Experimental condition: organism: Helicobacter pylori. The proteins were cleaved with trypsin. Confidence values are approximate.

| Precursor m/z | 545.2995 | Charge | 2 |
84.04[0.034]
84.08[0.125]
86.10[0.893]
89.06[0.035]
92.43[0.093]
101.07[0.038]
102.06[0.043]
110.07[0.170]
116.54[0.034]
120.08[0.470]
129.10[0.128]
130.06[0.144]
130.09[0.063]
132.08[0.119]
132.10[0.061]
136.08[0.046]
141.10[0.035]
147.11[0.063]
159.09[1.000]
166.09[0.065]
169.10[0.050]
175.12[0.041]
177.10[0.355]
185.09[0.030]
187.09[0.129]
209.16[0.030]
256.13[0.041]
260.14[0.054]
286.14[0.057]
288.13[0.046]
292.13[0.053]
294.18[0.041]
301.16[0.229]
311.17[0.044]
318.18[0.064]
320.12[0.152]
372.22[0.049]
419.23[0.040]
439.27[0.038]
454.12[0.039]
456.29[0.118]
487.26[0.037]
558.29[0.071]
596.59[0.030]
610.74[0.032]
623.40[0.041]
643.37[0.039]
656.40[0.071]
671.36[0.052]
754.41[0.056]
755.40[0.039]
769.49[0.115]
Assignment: (cam)-SKVDAITWL
Confidence: 70%
Also possible: SK(cam)VDAITWL (prob. 5%)
Peak annotations under the best match:
84.08 → imm(K-17)
86.10 → imm(L/I)
132.10 → y1
159.09 → imm(W)
256.13 → b2-17
260.14 → int(TW-28)
286.14 → int(VDA)
288.13 → int(TW)
318.18 → y2
372.22 → b3
419.23 → y3
487.26 → b4
558.29 → b5
754.41 → b7-18
755.40 → b7-17